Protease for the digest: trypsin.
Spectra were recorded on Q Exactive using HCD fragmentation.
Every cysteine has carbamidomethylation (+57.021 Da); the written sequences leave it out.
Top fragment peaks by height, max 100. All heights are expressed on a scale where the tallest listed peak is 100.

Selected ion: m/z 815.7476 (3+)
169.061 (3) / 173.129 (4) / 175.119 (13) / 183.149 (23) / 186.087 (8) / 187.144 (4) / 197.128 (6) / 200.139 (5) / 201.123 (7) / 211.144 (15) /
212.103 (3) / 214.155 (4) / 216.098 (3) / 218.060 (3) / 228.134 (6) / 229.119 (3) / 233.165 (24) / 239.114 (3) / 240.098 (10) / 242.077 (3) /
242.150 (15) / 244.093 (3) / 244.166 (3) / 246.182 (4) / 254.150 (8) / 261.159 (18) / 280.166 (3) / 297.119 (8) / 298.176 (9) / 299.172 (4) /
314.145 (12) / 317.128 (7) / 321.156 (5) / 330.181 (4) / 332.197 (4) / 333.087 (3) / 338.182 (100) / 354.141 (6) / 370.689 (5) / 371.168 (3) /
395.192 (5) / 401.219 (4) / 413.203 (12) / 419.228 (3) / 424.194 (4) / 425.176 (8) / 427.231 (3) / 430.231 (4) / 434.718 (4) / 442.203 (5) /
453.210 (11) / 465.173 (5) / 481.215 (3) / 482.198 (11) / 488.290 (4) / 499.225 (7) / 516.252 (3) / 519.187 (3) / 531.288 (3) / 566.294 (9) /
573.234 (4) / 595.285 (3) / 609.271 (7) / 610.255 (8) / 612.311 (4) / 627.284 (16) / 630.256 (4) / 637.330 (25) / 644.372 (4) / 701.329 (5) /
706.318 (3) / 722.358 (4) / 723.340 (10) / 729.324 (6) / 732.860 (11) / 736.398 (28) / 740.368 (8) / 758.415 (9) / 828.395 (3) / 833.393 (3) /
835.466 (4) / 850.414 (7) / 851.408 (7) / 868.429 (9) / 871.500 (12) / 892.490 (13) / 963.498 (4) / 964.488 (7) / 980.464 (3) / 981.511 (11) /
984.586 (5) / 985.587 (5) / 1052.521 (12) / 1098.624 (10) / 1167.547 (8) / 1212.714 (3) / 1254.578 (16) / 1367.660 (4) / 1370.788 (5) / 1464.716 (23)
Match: QQGQGQIQLPLSDCGVVALDYR, 99%
Modified residues: only the fixed ones
Explained intensity: 72%
Cleavages seen: 19 of 21
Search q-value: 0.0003
Neutral mass: 2444.221 Da
Order not fixed by the main ion series: Q1-G3
Identified fragments:
- LS-CO internal, 173.129
- y1, 175.119
- LP-CO internal, 183.149
- QG internal, 186.087
- LS internal, 201.123
- LP internal, 211.144
- QI-CO internal, 214.155
- CG internal, 218.060
- LD internal, 229.119
- b2-H2O, 239.114
- b2-NH3, 240.098
- QI internal, 242.150
- PLS-H2O internal, 280.166
- b3-NH3, 297.119
- PLS internal, 298.176
- GQI internal, 299.172
- b3, 314.145
- CGV internal, 317.128
- y2-NH3, 321.156
- DCG internal, 333.087
- y2, 338.182
- QGQG internal, 371.168
- PLSD internal, 413.203
- b4-H2O, 424.194
- b4-NH3, 425.176
- QGQI internal, 427.231
- b4, 442.203
- y3, 453.210
- b5-H2O, 481.215
- b5-NH3, 482.198
- b5, 499.225
- y4, 566.294
- PLSDC internal, 573.234
- b6-H2O, 609.271
- b6-NH3, 610.255
- b6, 627.284
- PLSDCG internal, 630.256
- y5, 637.330
- b7-H2O, 722.358
- b7-NH3, 723.340
- y13 2+, 732.860
- y6, 736.398
- b7, 740.368
- y7, 835.466
- b8-H2O, 850.414
- b8-NH3, 851.408
- b8, 868.429
- y8, 892.490
- b9-H2O, 963.498
- b9-NH3, 964.488
- b9, 981.511
- y9, 1052.521
- y10, 1167.547
- y11, 1254.578
- y12, 1367.660
- y13, 1464.716